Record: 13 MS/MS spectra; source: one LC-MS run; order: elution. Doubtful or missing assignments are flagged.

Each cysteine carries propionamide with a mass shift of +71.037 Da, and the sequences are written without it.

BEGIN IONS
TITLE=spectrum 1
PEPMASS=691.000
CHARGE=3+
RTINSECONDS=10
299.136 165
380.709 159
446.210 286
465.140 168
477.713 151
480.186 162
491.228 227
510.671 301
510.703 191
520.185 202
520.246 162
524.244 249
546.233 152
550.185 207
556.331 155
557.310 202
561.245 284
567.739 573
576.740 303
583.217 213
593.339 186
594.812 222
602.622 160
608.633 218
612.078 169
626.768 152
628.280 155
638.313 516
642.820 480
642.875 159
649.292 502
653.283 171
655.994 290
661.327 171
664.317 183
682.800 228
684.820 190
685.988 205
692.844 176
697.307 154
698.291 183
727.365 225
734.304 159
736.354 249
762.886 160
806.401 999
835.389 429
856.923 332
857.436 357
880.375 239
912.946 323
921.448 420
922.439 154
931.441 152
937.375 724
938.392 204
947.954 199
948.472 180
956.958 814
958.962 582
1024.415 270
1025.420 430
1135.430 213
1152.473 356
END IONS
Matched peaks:
m/z 594.81: y10^2
m/z 727.37: y12^2
m/z 762.89: y13^2
m/z 806.40: y14^2
m/z 856.92: y15^2
m/z 921.45: y16^2
m/z 956.96: y17^2
m/z 638.31: y17^3
m/z 477.71: b10^2
m/z 912.95: y16-NH3^2
m/z 947.95: y17-H2O^2
Leading candidate: SAAETSAQHAEKDNQMKPK, probability 90%
Intensity explained: 25%
Probable second peptide in the scan: MVQSGGCSANDSR (2+), giving b4 446.21, y6 649.29, y9 937.38, y10 1024.42, y11 1152.47

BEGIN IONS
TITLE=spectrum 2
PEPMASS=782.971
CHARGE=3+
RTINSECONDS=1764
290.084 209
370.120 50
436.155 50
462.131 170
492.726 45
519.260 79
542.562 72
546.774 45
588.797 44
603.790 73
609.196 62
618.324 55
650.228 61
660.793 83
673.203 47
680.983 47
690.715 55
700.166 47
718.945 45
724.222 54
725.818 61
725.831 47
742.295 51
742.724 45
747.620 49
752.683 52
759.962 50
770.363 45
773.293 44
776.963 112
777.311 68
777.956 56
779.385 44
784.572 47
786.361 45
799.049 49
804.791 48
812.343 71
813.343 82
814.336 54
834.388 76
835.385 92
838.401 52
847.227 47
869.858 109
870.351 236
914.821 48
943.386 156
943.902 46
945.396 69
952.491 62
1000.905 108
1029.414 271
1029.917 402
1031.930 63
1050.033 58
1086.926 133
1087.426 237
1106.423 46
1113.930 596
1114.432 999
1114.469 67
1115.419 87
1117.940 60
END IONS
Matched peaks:
m/z 519.26: y4
m/z 660.79: y11^2
m/z 812.34: y13^2
m/z 869.86: y14^2
m/z 943.39: y15^2
m/z 1000.91: y16^2
m/z 1029.41: y17^2
m/z 1086.93: y18^2
m/z 290.08: b2
m/z 462.13: b4
m/z 609.20: b5
m/z 724.22: b6
m/z 914.82: b15^2
m/z 776.96: precursor-H2O^3
m/z 1029.92: y17^2 iso1
m/z 1087.43: y18^2 iso1
Leading candidate: CDGDFDCEDRTDEANCPTK, probability 90%
Intensity explained: 35%

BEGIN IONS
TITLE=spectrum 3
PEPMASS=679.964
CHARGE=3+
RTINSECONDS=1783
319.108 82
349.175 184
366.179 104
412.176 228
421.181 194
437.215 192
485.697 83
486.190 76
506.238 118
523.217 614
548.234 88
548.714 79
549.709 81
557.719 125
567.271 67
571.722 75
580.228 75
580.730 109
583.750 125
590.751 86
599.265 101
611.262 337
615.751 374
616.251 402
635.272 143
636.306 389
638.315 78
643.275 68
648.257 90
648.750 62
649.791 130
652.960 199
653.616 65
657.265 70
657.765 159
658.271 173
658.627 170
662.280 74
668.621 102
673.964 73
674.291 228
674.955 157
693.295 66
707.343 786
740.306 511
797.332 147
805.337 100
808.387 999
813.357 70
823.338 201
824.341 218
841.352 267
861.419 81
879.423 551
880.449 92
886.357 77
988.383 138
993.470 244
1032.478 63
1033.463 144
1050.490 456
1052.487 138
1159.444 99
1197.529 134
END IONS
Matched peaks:
m/z 349.18: y3
m/z 523.22: y4
m/z 636.31: y5
m/z 707.34: y6
m/z 808.39: y7
m/z 879.42: y8
m/z 993.47: y9
m/z 1050.49: y10
m/z 1197.53: y11
m/z 599.27: y11^2
m/z 649.79: y12^2
m/z 366.18: b3
m/z 437.22: b4
m/z 611.26: b5
m/z 740.31: b6
m/z 841.35: b7
m/z 421.18: b7^2
m/z 988.38: b8
m/z 1159.44: b10
m/z 580.23: b10^2
m/z 615.75: b11^2
m/z 861.42: y8-H2O
m/z 1032.48: y10-H2O
m/z 1033.46: y10-NH3
m/z 567.27: y11-CH4SO^2
m/z 590.75: y11-NH3^2
m/z 823.34: b7-H2O
m/z 412.18: b7-H2O^2
m/z 485.70: b8-H2O^2
m/z 571.72: b10-NH3^2
m/z 657.27: b12-H2O^2
m/z 657.77: b12-NH3^2
m/z 813.36: a7
m/z 658.63: precursor-CH4SO^3
m/z 673.96: precursor-H2O^3
m/z 674.29: precursor-NH3^3
m/z 319.11: int. M[+15.9949]GN
m/z 616.25: b11^2 iso1
m/z 658.27: b12-NH3^2 iso1
Leading candidate: HLDACETM[+15.9949]GNATAICSDK, probability 99%
Intensity explained: 78%

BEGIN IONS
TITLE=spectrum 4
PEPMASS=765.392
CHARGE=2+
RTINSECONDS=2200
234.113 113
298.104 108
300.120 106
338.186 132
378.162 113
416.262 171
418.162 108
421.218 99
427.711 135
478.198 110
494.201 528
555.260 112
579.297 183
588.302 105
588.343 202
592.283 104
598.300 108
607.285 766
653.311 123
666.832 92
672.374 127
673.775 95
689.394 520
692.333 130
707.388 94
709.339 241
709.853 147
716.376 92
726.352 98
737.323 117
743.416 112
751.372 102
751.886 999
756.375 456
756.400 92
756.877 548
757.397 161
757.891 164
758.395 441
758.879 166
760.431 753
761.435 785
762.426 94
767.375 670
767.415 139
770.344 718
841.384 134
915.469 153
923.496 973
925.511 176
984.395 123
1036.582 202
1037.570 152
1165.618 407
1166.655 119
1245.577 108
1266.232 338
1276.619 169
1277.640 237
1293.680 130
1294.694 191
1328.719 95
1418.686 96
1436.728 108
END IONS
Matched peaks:
m/z 416.26: y3
m/z 760.43: y7
m/z 923.50: y8
m/z 607.29: b5
m/z 770.34: b6
m/z 756.38: precursor-H2O^2
m/z 756.88: precursor-NH3^2
Leading candidate: FSRTDYVASSIQR, probability 65% or FSRTDYAVSSIQR, probability 25%

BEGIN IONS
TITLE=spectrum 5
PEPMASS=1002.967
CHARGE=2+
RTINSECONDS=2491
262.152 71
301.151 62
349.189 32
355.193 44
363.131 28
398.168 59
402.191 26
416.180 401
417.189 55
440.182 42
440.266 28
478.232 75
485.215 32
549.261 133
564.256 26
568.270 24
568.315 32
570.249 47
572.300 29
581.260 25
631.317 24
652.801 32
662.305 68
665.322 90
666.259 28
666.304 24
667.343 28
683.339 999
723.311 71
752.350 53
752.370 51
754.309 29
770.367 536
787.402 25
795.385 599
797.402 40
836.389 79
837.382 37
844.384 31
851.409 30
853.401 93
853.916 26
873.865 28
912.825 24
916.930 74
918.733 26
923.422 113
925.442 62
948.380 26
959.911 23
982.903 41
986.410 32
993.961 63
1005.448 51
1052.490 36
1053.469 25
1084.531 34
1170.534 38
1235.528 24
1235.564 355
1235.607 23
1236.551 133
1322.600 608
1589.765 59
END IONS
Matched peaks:
m/z 262.15: y2
m/z 349.19: y3
m/z 478.23: y4
m/z 549.26: y5
m/z 723.31: y6
m/z 836.39: y7
m/z 923.42: y8
m/z 1235.56: y11
m/z 1322.60: y12
m/z 1589.77: y15
m/z 795.39: y15^2
m/z 916.93: y17^2
m/z 301.15: b3
m/z 416.18: b4
m/z 570.25: b6
m/z 683.34: b7
m/z 770.37: b8
m/z 652.80: y12-H2O^2
m/z 844.38: y16-NH3^2
m/z 398.17: b4-H2O
m/z 665.32: b7-H2O
m/z 666.30: b7-NH3
m/z 752.35: b8-H2O
m/z 993.96: precursor-H2O^2
Leading candidate: TAQDPGISPSQSLCAESSR, probability 99%
Intensity explained: 76%

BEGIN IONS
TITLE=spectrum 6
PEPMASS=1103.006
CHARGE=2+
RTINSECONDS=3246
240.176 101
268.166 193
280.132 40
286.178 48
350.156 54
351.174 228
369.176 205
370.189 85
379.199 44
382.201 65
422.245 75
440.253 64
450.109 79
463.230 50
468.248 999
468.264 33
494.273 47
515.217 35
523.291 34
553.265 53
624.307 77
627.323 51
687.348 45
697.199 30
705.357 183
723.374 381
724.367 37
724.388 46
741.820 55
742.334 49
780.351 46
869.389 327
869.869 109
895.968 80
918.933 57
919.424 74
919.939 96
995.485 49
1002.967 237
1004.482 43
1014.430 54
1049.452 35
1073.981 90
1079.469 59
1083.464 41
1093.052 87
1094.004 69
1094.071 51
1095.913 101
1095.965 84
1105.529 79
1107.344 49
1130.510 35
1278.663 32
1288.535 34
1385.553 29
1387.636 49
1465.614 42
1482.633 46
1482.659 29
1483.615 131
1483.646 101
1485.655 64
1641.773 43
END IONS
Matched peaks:
m/z 780.35: y8
m/z 1288.54: y12
m/z 1482.63: y14
m/z 741.82: y14^2
m/z 869.39: y17^2
m/z 918.93: y18^2
m/z 1002.97: y20^2
m/z 369.18: b4
m/z 468.25: b5
m/z 723.37: b8
m/z 1465.61: y14-NH3
m/z 280.13: b3-H2O
m/z 705.36: b8-H2O
m/z 440.25: a5
m/z 1094.00: precursor-H2O^2
m/z 268.17: int. PAV
m/z 523.29: int. PAVPSA
Leading candidate: EAPAVPSAPPSYEEATSGEGMK, probability 90%
Intensity explained: 50%

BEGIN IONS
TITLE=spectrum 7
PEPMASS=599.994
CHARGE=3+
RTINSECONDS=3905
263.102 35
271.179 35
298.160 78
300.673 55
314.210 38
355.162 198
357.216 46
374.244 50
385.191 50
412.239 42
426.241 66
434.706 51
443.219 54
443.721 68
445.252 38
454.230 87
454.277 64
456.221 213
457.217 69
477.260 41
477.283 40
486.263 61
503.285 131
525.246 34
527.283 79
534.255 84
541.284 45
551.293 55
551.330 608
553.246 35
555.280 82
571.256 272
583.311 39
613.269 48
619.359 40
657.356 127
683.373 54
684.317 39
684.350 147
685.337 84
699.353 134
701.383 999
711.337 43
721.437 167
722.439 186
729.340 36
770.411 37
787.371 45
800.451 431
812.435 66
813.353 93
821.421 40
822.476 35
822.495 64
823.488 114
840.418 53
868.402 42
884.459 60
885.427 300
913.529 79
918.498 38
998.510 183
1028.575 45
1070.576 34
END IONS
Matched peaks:
m/z 374.24: y3
m/z 503.29: y4
m/z 300.67: y5^2
m/z 701.38: y6
m/z 800.45: y7
m/z 913.53: y8
m/z 1028.58: y9
m/z 412.24: b3
m/z 699.35: b6
m/z 770.41: b7
m/z 885.43: b8
m/z 443.22: b8^2
m/z 998.51: b9
m/z 357.22: y3-NH3
m/z 486.26: y4-NH3
m/z 583.31: y5-NH3
m/z 683.37: y6-H2O
m/z 684.35: y6-NH3
m/z 298.16: b2-NH3
m/z 551.29: b5-NH3
m/z 868.40: b8-NH3
m/z 434.71: b8-NH3^2
m/z 314.21: int. LVT
m/z 355.16: int. PEQ
m/z 385.19: int. PVGM
m/z 454.23: int. PEQV
m/z 571.26: int. PVGMAD
Leading candidate: WKPVGMADLVTPEQVK, probability 99%
Intensity explained: 55%

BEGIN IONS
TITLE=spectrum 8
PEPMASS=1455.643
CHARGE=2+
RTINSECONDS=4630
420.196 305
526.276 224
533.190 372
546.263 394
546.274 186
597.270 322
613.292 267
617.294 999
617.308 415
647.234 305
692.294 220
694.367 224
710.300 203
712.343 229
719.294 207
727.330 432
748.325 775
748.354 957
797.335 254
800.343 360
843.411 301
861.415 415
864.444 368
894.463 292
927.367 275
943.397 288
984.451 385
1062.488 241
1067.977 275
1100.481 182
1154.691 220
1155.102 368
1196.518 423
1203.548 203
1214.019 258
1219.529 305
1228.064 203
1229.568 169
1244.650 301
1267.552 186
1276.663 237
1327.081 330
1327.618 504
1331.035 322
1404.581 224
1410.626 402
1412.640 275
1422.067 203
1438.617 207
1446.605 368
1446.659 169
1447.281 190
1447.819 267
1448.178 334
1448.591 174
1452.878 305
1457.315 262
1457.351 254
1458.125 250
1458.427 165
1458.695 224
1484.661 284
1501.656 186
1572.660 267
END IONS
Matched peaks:
m/z 546.26: y4
m/z 617.29: y5
m/z 748.35: y6
m/z 861.42: y7
m/z 1410.63: y12
m/z 984.45: y17^2
m/z 1327.08: y24^2
m/z 727.33: b7
m/z 943.40: b9
m/z 843.41: y7-H2O
m/z 710.30: b7-NH3
m/z 797.34: b8-NH3
m/z 1196.52: b12-NH3
m/z 1446.66: precursor-H2O^2
Leading candidate: QEPLGSDSEGVNCLAYDEAIMAQQDR, probability 90%
Intensity explained: 30%

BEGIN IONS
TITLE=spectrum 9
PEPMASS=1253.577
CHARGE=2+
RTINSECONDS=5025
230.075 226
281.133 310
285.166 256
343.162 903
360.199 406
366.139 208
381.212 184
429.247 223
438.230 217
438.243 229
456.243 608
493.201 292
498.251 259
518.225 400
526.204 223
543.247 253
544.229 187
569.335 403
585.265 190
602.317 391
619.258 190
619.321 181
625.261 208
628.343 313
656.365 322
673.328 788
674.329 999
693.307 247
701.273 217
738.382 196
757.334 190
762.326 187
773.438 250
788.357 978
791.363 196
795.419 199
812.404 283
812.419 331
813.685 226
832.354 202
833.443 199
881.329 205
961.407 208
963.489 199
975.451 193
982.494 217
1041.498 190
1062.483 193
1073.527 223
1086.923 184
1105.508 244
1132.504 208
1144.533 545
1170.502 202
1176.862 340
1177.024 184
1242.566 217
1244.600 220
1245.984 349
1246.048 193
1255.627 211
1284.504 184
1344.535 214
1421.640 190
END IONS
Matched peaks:
m/z 360.20: y3
m/z 673.33: y6
m/z 788.36: y7
m/z 1144.53: y10
m/z 230.08: b2
m/z 343.16: b3
m/z 456.24: b4
m/z 569.34: b5
m/z 656.37: b6
m/z 285.17: y2-H2O
m/z 438.23: b4-H2O
m/z 812.40: b7-H2O
Leading candidate: DNLLISCSSDGSVGLWDPESGQR, probability 90%
Intensity explained: 32%

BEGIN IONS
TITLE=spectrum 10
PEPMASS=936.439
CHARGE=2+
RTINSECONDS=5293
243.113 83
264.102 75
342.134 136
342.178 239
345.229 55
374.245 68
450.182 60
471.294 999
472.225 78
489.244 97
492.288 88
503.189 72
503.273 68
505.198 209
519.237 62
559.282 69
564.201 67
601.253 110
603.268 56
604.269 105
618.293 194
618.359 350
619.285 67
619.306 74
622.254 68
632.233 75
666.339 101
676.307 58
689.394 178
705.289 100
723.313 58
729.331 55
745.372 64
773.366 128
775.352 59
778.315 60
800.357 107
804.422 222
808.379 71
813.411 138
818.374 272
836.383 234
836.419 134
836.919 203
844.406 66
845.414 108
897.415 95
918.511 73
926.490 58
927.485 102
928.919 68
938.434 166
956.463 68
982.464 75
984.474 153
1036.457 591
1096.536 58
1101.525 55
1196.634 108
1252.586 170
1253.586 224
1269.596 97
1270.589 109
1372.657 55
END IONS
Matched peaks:
m/z 264.10: y2
m/z 450.18: y3
m/z 1036.46: y9
m/z 622.25: b7
m/z 836.38: b9
m/z 705.29: b8-H2O
m/z 818.37: b9-H2O
Leading candidate: SGMTTGSTLPVEGGFWAC, probability 60%

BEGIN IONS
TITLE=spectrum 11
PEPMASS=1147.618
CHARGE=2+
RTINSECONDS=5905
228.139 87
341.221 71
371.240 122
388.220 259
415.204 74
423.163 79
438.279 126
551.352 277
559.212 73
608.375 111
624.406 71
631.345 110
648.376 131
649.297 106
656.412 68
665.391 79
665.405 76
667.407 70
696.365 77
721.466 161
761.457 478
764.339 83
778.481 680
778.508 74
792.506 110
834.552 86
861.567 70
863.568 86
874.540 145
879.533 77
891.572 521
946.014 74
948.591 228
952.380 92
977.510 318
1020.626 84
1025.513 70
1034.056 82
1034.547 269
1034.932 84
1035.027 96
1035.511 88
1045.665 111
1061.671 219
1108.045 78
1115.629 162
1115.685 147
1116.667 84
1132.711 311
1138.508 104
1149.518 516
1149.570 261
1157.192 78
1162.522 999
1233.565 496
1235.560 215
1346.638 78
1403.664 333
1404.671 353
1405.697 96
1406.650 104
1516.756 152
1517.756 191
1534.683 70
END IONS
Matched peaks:
m/z 388.22: y4
m/z 649.30: y6
m/z 952.38: y8
m/z 1162.52: y10
m/z 1233.57: y11
m/z 1346.64: y12
m/z 1403.66: y13
m/z 1516.76: y14
m/z 977.51: y18^2
m/z 1034.06: y19^2
m/z 341.22: b3
m/z 438.28: b4
m/z 551.35: b5
m/z 665.41: b6
m/z 778.48: b7
m/z 891.57: b8
m/z 948.59: b9
m/z 1061.67: b10
m/z 1132.71: b11
m/z 648.38: b6-NH3
m/z 761.46: b7-NH3
m/z 874.54: b8-NH3
m/z 1115.69: b11-NH3
m/z 863.57: a8
m/z 608.38: int. PINIIG
m/z 1404.67: y13 iso1
m/z 1517.76: y14 iso1
Leading candidate: LNLPINIIGLAPLCENM[+15.9949]PSGK, probability 99%
Intensity explained: 63%

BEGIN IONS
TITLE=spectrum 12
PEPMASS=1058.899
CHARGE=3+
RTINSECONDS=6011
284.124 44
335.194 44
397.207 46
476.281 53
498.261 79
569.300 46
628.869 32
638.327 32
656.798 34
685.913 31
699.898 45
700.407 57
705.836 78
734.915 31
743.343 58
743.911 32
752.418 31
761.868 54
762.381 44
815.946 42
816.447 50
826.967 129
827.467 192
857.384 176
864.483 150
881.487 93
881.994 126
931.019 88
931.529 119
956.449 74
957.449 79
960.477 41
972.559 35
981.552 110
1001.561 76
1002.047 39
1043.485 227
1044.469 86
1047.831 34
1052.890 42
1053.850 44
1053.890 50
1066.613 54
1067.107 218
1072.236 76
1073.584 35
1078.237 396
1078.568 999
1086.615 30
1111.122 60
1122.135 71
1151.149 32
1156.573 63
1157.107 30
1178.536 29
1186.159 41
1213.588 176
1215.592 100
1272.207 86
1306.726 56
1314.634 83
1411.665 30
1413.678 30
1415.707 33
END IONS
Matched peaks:
m/z 335.19: y3
m/z 498.26: y4
m/z 569.30: y5
m/z 743.34: y6
m/z 857.38: y7
m/z 956.45: y8
m/z 1043.49: y9
m/z 1156.57: y10
m/z 1213.59: y11
m/z 1314.63: y12
m/z 1413.68: y13
m/z 1002.05: y18^2
m/z 864.48: b8
m/z 699.90: b13^2
m/z 881.49: b16^2
m/z 931.02: b17^2
m/z 981.55: b18^2
m/z 1066.61: b20^2
m/z 734.92: b14-NH3^2
m/z 815.95: b15-H2O^2
m/z 816.45: b15-NH3^2
m/z 972.56: b18-H2O^2
m/z 1001.56: b19-NH3^2
m/z 1151.15: b22-NH3^2
m/z 1052.89: precursor-H2O^3
m/z 881.99: b16^2 iso1
m/z 931.53: b17^2 iso1
m/z 957.45: y8 iso1
Leading candidate: KVPEPEAIPPNILSYLVTGISVNCAYTSK, probability 99%
Intensity explained: 40%

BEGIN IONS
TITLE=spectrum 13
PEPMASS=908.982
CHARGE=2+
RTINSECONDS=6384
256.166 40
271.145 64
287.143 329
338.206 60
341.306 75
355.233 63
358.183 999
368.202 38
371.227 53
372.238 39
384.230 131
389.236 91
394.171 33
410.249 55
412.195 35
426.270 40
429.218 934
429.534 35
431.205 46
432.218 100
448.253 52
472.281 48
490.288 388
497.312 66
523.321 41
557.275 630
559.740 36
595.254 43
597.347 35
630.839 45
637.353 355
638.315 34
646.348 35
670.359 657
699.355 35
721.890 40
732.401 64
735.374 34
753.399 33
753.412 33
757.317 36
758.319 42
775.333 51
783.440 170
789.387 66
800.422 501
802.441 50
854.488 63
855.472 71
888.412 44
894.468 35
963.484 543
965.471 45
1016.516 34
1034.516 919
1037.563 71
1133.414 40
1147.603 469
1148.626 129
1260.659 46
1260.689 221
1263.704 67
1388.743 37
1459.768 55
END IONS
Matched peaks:
m/z 389.24: y3
m/z 490.29: y4
m/z 637.35: y5
m/z 800.42: y6
m/z 963.48: y7
m/z 1034.52: y8
m/z 1147.60: y9
m/z 1260.69: y10
m/z 630.84: y10^2
m/z 1388.74: y11
m/z 1459.77: y12
m/z 287.14: b2
m/z 358.18: b3
m/z 429.22: b4
m/z 557.28: b5
m/z 670.36: b6
m/z 783.44: b7
m/z 854.49: b8
m/z 371.23: y3-H2O
m/z 472.28: y4-H2O
m/z 1016.52: y8-H2O
m/z 721.89: y12-NH3^2
m/z 256.17: int. IAA
m/z 355.23: int. QLL
m/z 426.27: int. AQLL
Leading candidate: [+42.0106]-MIAAQLLAYYFTELK, probability 99%
Intensity explained: 79%

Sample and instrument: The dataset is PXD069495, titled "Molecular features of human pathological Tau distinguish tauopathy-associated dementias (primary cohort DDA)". Species: Homo sapiens. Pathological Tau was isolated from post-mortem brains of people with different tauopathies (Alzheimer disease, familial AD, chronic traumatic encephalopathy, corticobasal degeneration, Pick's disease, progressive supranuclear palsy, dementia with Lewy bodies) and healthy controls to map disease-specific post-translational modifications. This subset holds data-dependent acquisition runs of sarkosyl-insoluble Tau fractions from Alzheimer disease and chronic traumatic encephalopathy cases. Enzyme: trypsin. The mass spectrometer used for acquisition was timsTOF Pro.